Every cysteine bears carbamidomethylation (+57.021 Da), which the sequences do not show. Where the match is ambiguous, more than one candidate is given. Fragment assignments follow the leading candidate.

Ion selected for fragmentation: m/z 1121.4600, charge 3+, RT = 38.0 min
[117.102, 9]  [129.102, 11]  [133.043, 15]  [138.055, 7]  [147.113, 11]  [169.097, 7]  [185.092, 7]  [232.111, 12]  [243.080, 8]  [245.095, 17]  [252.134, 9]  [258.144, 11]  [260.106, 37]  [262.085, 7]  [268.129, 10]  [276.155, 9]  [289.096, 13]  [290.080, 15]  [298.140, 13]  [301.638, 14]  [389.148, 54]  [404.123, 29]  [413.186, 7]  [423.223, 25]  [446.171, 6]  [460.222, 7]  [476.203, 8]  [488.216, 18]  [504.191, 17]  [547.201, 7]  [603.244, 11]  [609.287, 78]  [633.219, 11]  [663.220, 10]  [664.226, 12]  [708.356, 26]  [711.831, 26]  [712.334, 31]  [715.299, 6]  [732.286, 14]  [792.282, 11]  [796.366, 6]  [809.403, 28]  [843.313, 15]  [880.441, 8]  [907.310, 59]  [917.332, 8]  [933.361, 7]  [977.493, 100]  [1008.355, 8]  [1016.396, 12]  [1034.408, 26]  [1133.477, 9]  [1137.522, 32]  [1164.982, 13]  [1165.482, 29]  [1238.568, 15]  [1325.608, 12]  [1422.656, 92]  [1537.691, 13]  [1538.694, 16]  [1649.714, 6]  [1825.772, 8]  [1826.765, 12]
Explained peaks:
  129.102 y_1-H2O
  133.043 C(cam) immonium
  147.113 y_1
  169.097 int PA
  185.092 int PS
  232.111 a_2
  245.095 int PM[Oxidation]
  258.144 y_2-H2O
  260.106 b_2
  262.085 int TC
  276.155 y_2
  289.096 int CQ
  290.080 int CE
  389.148 b_3
  404.123 int CQD
  423.223 y_3
  446.171 int PSTC
  460.222 a_4
  488.216 b_4
  504.191 int PM[Oxidation]CV
  603.244 b_5
  609.287 y_5
  664.226 int PM[Oxidation]CVC
  708.356 y_6
  711.831 y_13(2+)
  712.334 y_13(2+) 13C
  732.286 b_6
  792.282 int PM[Oxidation]CVCQ
  809.403 y_7
  880.441 y_8
  933.361 b_8
  977.493 y_9
  1016.396 b_9-H2O
  1034.408 b_9
  1137.522 y_10
  1164.982 y_20(2+)
  1165.482 y_20(2+) 13C
  1238.568 y_11
  1325.608 y_12
  1422.656 y_13
  1537.691 y_14
  1538.694 y_14 13C
  1825.772 y_16
  1826.765 y_16 13C
Best hit: VCEVDESNTPM[Oxidation]CVCQDPSTCPATVGEFEK (confidence 0.99)
PTMs: oxidation on M11; Chemical formula: C135H212N36O54S5; Monoisotopic mass: 3361.3553 Da; Explained intensity: 81%; Backbone bonds with an ion: 21 of 28; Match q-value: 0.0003; Protein match: SPARC (sparc.S, Q7ZXF8); Observed mass: 3361.358 Da; Order not fixed by the main ion series: V1-C2, S7-N8, P10-V13, C14-Q15, G25-E26

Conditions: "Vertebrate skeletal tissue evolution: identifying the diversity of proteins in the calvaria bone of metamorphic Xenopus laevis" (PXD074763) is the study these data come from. Origin (species): Xenopus laevis. Sample conditions: material: calvaria bone (frontoparietal); time: stage NF60 (metamorphic tadpole). Proteolysis was carried out with trypsin. Run on Q Exactive HF-X, fragmented with HCD.